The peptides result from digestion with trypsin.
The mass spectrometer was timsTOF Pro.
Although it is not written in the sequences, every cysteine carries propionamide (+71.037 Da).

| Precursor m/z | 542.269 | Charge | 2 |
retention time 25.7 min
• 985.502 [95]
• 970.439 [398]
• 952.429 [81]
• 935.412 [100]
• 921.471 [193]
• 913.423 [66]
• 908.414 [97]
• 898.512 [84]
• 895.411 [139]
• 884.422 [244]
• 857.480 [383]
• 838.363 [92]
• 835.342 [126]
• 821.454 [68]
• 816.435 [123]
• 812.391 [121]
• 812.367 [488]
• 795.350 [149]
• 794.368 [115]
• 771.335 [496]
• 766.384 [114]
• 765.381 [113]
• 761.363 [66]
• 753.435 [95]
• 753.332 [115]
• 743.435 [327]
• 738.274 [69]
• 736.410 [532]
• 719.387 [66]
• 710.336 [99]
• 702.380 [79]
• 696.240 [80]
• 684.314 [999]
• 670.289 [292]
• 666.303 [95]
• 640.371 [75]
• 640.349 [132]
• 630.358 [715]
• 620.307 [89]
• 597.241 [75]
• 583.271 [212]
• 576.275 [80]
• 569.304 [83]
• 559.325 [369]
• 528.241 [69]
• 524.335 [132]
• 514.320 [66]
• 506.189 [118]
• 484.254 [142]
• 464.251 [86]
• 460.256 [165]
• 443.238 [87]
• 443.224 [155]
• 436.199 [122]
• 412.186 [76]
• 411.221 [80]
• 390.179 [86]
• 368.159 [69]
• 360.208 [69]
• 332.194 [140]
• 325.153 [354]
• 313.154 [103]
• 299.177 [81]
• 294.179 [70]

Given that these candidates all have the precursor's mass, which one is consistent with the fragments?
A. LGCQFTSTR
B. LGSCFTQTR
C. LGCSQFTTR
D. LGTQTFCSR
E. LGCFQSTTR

Answer: D
b and y ions matched: 3 for A, 2 for B, 2 for C, 6 for D and 3 for E.

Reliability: very strong, 99%
What each peak is: 436.199 [y3]; 583.271 [y4]; 666.303 [y5-H2O]; 684.314 [y5]; 794.368 [y6-H2O]; 795.350 [y6-NH3]; 812.367 [y6]; 895.411 [y7-H2O]; 913.423 [y7]; 952.429 [y8-H2O]; 970.439 [y8]